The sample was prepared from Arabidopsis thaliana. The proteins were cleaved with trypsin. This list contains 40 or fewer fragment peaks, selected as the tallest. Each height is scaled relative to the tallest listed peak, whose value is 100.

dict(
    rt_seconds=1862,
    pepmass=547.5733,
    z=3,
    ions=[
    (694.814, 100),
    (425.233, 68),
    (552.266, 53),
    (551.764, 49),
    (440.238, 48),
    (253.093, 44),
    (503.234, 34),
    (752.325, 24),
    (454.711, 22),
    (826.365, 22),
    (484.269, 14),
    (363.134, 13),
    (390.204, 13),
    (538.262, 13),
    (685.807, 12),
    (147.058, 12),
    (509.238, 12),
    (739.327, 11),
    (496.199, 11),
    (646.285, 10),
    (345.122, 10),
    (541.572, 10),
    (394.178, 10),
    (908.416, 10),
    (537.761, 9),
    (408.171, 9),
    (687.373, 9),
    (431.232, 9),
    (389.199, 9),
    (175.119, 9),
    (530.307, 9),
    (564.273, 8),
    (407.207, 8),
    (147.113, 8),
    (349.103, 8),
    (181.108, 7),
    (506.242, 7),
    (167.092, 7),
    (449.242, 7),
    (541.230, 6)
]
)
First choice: HDPSSGPHSFSDNTR
Reliability: 99%
Precursor error: +0.3 ppm | Share of listed intensity explained: 35% | Backbone bonds with an ion: 7 of 14 | Protein's organism: Arabidopsis thaliana | Stretches of unproven order: S4-H8, F10-D12, N13-T14
Explained peaks: 175.119 y1; 253.093 b2; 390.204 y3; 408.171 b8^2+; 541.572 precursor-18^3+; 646.285 y12^2+; 685.807 y13-18^2+; 694.814 y13^2+; 739.327 y6; 752.325 y14^2+; 826.365 y7